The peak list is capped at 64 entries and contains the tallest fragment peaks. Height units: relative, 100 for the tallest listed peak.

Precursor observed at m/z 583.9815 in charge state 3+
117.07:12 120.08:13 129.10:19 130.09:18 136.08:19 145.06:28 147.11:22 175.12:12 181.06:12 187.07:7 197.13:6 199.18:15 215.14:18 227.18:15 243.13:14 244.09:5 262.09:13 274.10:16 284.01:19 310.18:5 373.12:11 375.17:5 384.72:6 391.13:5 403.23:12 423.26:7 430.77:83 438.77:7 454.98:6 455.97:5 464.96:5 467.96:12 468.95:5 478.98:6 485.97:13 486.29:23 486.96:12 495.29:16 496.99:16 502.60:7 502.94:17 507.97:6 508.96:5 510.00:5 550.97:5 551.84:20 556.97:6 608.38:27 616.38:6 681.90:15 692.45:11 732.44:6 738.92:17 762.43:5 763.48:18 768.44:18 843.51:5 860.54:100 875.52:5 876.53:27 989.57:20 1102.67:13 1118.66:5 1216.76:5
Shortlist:
1. SGENM(+15.99)LLEPALRYLK - very high
Modifications: oxidation on M5 | Calculated monoisotopic mass: 1748.9131 Da | Precursor mass error: +5.5 ppm | Explained intensity: 67% | From protein: Uncharacterized protein C1orf87 (C1orf87, Q8N0U7) | Protein positions: 530-544 | Order not shown by the fragments: S1-G2, L11-R12, Y13-L14
Explained peaks: y7 860.54, y7++ 430.77, b2 145.06, y10++ 608.38, y8-H2O++ 486.29, y1 147.11, y9++ 551.84, y8 989.57, y1-H2O 129.10, imm Y 136.08, y6 763.48, internal LE-CO 215.14, y1-NH3 130.09, y12++ 738.92, y8++ 495.29, b3 274.10, internal LL 227.18, y11++ 681.90, internal LL-CO 199.18, internal LE 243.13, internal NM(+15.99) 262.09, y9 1102.67, a2 117.07, internal ENM(+15.99)-H2O 373.12, y5 692.45, internal GE 187.07, y3 423.26, internal NM(+15.99)L 375.17, internal EN 244.09, internal ENM(+15.99) 391.13, y7-NH3 843.51

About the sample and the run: In terms of species, the sample is from Homo sapiens. Digestion was done with trypsin. Ions fragmented via HCD.